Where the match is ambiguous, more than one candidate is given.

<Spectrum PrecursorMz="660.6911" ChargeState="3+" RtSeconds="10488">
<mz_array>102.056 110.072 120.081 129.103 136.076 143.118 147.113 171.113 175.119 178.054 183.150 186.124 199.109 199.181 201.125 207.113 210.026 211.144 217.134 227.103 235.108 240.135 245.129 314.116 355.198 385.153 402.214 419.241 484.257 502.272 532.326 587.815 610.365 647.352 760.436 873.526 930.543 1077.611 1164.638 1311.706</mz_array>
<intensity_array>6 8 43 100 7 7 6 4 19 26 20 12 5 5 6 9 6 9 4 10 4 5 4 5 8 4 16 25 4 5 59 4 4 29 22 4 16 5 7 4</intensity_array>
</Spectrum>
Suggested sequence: EGKPEKFSFGLLDLPFR
Confidence: 99%
Competing matches: none found
Elemental formula: C94H142N22O25
Calculated monoisotopic mass: 1979.0516 Da
Intensity explained: 64%
Protein's organism: Homo sapiens
Neutral mass: 1979.051 Da
Residues whose order the peaks leave open: E1-K6, P15-F16
Assigned peaks: 175.119 y1, 419.241 y3, 532.326 y4, 647.352 y5, 760.436 y6, 873.526 y7, 930.543 y8, 1077.611 y9, 1164.638 y10, 1311.706 y11, 402.214 y3-NH3, 102.056 a1, 143.118 int GL-CO, 171.113 int GL, 183.150 int LP-CO, 186.124 int GK, 199.109 int PE-CO, 207.113 int FS-CO, 211.144 int LP, 217.134 int PF-CO, 227.103 int PE, 235.108 int FS, 245.129 int PF, 355.198 int KPE, 120.081 Imm-F

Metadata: The sample comes from Homo sapiens. Recorded for this sample: material: peripheral blood mononuclear cells; treatment: untreated control; extract: nuclear proteins; method: Q Exactive LC-MS/MS. Cleavage enzyme: trypsin. Fragmentation method: HCD.